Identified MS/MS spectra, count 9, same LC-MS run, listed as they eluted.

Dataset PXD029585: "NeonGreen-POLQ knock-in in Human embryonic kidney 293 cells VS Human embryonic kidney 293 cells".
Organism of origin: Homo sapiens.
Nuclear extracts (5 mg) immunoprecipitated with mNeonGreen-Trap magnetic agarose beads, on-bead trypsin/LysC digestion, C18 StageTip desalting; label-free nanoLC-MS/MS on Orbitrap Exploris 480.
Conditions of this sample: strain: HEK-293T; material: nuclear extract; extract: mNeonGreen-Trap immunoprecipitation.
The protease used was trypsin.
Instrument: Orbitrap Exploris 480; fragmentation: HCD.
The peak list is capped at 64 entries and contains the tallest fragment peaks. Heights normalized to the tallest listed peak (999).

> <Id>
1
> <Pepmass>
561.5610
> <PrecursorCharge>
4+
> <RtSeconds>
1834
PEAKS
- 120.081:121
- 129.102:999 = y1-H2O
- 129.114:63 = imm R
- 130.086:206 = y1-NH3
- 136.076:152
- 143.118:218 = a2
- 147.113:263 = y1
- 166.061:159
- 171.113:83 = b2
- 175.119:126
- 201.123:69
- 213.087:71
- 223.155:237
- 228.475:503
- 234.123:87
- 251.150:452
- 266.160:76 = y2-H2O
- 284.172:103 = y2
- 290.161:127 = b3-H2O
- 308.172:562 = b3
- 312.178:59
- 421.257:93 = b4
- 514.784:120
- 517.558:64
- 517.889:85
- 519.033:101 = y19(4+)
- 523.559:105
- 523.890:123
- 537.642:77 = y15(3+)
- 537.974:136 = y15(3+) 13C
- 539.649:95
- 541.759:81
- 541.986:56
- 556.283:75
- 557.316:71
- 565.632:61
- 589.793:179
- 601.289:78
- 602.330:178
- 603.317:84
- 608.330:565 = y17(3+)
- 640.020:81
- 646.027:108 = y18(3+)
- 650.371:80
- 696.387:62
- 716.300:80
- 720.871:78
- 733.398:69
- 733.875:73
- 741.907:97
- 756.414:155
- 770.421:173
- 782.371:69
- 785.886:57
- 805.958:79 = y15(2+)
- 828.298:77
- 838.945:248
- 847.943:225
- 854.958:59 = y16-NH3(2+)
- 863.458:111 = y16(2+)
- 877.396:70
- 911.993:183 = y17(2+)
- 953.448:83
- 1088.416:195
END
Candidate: GLHLPDAGSGRQPALRPHVHK
Est. probability: 0.90
Alternative assignments: none in contention
Precursor mass error: -2.1 ppm
Matched intensity: 44%
Backbone bonds with an ion: 7 of 20
Order not fixed by the main ion series: G1-L2, A7-V19

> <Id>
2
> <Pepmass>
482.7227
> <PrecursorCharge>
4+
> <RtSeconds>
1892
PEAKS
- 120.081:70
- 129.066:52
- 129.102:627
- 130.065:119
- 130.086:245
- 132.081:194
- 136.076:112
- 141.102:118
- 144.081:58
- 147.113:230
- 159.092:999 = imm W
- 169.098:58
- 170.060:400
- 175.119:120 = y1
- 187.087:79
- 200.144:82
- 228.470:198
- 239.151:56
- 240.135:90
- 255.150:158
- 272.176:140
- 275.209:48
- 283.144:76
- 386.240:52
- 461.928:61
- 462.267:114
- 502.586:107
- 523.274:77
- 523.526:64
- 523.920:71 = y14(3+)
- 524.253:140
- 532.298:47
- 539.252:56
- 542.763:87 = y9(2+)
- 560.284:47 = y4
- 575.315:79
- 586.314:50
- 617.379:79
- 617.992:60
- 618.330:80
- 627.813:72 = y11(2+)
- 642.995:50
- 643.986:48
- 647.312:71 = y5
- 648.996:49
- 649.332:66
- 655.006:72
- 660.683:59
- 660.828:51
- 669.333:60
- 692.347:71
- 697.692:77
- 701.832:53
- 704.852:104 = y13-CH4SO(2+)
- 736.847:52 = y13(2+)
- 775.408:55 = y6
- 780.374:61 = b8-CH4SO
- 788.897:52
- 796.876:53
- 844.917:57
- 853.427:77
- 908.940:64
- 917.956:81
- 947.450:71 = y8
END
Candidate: DGWPAM(+15.99)GIHGDKSQQER
Est. probability: 0.99
Alternative assignments: none in contention
Precursor mass error: -1.3 ppm
Matched intensity: 25%
Backbone bonds with an ion: 9 of 16
Order not fixed by the main ion series: D1-W3, A5-M6, G7-I8, G10-D11, Q14-E16

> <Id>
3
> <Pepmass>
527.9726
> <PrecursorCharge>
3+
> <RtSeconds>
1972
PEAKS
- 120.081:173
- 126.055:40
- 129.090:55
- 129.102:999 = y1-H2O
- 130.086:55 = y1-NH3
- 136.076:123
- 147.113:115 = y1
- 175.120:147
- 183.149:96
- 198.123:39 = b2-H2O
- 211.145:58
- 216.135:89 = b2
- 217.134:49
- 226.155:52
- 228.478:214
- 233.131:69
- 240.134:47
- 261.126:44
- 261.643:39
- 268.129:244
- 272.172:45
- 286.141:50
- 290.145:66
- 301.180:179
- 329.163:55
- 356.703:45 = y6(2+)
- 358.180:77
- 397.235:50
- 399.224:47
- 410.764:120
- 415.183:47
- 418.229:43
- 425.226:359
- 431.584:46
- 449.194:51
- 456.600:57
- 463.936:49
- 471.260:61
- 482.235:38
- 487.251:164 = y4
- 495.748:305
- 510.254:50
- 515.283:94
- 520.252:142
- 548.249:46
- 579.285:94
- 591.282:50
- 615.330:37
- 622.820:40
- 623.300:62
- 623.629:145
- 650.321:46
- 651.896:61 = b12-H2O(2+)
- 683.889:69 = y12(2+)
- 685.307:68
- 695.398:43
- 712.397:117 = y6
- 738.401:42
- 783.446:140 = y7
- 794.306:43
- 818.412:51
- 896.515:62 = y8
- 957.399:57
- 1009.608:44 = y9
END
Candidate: SKPLM(+15.99)LIAPKPQDK
Est. probability: 0.99
Alternative assignments: none in contention
Precursor mass error: -0.0 ppm
Matched intensity: 32%
Backbone bonds with an ion: 7 of 13
Order not fixed by the main ion series: S1-K2, P3-M5, P9-K10, P11-D13

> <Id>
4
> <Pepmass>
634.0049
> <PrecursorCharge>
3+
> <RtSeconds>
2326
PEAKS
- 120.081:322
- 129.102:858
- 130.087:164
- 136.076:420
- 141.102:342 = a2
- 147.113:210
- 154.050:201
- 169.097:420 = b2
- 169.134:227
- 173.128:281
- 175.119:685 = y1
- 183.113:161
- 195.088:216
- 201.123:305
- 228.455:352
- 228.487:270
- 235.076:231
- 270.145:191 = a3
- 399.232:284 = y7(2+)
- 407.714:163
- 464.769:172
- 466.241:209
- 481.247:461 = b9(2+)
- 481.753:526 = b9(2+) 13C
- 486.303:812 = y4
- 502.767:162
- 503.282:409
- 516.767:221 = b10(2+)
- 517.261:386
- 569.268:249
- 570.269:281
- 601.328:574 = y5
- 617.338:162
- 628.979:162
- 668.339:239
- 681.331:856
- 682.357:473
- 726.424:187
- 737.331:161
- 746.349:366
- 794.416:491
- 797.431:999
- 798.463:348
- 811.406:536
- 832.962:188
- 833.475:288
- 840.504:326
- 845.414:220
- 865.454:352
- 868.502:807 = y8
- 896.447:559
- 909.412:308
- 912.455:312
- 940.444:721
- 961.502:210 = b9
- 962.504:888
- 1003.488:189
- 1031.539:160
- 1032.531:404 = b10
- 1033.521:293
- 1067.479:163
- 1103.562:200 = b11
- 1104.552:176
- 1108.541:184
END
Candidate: APEQRPAPNAAPVDPTLR
Est. probability: 0.90
Alternative assignments: none in contention
Precursor mass error: -1.8 ppm
Matched intensity: 27%
Backbone bonds with an ion: 7 of 17
Order not fixed by the main ion series: A1-P2, E3-N9, P12-V13, P15-L17
Further peaks fit a co-eluting peptide: LRGPSGGGEEPALSQYQR [z=3] - 466.24 -> y3 | 681.33 -> y5 | 794.42 -> y6 | 811.41 -> b9 | 865.45 -> y7 | 962.50 -> y8 | 1108.54 -> b12

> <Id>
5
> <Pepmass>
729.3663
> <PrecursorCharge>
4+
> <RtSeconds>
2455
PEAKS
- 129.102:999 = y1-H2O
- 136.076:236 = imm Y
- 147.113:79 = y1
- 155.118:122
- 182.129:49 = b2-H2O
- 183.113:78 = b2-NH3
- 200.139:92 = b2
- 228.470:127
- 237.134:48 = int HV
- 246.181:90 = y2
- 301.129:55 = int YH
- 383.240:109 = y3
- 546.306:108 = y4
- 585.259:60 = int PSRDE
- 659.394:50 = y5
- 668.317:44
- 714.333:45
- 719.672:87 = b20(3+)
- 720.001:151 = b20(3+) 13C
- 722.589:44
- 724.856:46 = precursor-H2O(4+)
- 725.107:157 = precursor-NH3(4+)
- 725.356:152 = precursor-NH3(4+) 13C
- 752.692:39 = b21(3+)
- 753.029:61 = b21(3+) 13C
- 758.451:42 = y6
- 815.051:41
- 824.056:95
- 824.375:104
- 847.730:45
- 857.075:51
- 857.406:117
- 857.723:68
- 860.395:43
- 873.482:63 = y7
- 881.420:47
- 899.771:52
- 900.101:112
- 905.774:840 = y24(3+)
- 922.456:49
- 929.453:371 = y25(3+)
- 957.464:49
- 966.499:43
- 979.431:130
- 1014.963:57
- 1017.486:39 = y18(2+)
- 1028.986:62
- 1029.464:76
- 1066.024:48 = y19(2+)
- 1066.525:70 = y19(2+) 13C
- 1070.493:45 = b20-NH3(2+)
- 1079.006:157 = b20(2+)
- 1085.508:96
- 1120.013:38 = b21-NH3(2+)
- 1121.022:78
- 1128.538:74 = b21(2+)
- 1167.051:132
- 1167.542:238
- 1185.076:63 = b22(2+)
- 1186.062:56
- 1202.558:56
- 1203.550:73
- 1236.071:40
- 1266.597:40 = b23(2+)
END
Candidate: KAPSRDEPCSSTSRPALEEDVIYHVK
Est. probability: 0.90
Alternative assignments: none in contention
Precursor mass error: +2.4 ppm
Matched intensity: 66%
Backbone bonds with an ion: 11 of 25
Order not fixed by the main ion series: P3-E7, C9-E19

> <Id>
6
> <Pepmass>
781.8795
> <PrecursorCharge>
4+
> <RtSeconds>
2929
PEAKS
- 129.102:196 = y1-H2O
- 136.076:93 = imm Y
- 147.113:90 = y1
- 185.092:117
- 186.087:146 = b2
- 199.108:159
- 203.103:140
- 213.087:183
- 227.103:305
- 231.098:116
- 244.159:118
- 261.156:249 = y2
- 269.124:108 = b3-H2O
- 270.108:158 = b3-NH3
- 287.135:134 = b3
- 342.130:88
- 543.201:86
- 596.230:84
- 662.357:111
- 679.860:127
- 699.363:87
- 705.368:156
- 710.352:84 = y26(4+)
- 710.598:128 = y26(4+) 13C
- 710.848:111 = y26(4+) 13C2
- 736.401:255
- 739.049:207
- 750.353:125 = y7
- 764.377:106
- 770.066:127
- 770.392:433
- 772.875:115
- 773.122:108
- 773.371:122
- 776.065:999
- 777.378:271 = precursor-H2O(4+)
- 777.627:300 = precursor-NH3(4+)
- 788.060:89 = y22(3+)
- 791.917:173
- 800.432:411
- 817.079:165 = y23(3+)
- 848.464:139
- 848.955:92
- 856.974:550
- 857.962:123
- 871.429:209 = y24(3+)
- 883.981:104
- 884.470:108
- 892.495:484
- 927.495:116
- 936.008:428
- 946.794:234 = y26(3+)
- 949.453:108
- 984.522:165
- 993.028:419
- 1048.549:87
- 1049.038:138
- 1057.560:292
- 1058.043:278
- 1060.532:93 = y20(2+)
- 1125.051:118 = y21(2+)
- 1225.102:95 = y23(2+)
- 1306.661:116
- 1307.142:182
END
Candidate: QGTPEYSLETSAGREAVLSNQRPGYGDNK
Est. probability: 0.90
Alternative assignments: none in contention
Precursor mass error: +1.0 ppm
Matched intensity: 26%
Backbone bonds with an ion: 10 of 28
Order not fixed by the main ion series: Q1-G2, P4-E5, T10-R22, P23-D27

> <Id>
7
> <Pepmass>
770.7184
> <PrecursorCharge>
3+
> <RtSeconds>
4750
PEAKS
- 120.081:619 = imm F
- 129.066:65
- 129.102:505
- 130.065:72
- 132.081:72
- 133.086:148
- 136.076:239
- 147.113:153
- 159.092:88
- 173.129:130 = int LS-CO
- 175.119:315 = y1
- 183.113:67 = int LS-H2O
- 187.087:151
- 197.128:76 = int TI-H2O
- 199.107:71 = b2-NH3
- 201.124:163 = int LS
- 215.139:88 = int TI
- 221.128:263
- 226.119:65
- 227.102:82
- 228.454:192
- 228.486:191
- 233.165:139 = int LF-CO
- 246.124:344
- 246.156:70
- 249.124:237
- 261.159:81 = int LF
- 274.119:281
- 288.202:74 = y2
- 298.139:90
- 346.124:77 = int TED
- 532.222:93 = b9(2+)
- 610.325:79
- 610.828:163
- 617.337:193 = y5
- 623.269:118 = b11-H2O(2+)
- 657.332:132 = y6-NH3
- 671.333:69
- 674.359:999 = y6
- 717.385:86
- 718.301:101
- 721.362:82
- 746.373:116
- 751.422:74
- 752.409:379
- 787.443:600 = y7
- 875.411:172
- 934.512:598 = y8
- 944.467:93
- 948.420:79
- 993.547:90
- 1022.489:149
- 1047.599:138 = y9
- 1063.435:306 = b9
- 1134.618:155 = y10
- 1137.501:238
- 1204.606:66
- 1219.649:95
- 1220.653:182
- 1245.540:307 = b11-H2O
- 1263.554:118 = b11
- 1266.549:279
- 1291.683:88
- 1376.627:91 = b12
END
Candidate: KSQDQMTEDLSLFLGNNTIR
Est. probability: 0.99
Alternative assignments: none in contention
Precursor mass error: +0.5 ppm
Matched intensity: 49%
Backbone bonds with an ion: 9 of 19
Order not fixed by the main ion series: K1-D9, N16-T18

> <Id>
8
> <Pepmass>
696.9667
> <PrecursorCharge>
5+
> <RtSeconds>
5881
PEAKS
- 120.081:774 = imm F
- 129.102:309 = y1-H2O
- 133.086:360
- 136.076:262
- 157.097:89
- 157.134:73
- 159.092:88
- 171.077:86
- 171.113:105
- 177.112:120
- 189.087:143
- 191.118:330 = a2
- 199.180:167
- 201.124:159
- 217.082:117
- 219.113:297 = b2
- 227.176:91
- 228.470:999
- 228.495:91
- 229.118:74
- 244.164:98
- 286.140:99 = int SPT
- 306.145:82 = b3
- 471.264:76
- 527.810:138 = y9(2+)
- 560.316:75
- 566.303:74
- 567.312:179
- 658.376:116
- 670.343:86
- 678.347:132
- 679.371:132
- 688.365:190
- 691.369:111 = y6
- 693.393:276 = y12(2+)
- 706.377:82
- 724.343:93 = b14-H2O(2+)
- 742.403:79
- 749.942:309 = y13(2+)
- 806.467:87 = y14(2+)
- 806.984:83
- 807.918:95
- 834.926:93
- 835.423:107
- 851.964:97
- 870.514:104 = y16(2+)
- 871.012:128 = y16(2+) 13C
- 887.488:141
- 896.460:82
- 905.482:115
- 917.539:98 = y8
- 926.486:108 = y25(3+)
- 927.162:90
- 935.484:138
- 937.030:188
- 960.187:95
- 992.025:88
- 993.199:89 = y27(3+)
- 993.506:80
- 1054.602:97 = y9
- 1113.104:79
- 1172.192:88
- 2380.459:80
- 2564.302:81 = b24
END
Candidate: AFSPTTVNTGRGM(+15.99)EFEGAIIALFHLLATRTDK
Est. probability: 0.90
Alternative assignments: none in contention
Precursor mass error: +2.9 ppm
Matched intensity: 37%
Backbone bonds with an ion: 11 of 31
Order not fixed by the main ion series: A1-F2, P4-T5, T6-V7, N8-E16, G17-A18, A21-F23, A27-K32

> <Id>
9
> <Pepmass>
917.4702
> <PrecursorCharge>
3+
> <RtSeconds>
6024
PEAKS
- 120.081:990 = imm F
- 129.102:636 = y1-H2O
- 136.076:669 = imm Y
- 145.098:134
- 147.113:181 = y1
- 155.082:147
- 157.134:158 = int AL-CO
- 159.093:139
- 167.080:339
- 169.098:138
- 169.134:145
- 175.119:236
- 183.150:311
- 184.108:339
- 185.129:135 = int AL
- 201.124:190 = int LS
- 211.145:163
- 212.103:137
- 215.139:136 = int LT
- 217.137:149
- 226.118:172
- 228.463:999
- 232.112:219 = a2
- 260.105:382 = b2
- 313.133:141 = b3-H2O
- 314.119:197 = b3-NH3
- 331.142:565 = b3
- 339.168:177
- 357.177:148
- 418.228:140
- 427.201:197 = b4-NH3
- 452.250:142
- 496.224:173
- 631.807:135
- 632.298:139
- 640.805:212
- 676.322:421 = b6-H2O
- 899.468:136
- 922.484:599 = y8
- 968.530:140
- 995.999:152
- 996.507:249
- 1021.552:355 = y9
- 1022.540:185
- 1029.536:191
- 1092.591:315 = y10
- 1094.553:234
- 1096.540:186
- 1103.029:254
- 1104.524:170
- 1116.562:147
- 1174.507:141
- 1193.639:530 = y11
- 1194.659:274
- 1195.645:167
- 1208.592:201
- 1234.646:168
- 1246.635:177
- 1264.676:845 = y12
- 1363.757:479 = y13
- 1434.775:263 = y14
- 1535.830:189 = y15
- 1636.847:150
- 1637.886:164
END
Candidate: QMALSYFTATTTAVATAVGMNMLTKK
Est. probability: 0.90
Alternative assignments: none in contention
Precursor mass error: +1.3 ppm
Matched intensity: 51%
Backbone bonds with an ion: 11 of 25
Order not fixed by the main ion series: Q1-M2, L4-T11, G19-K25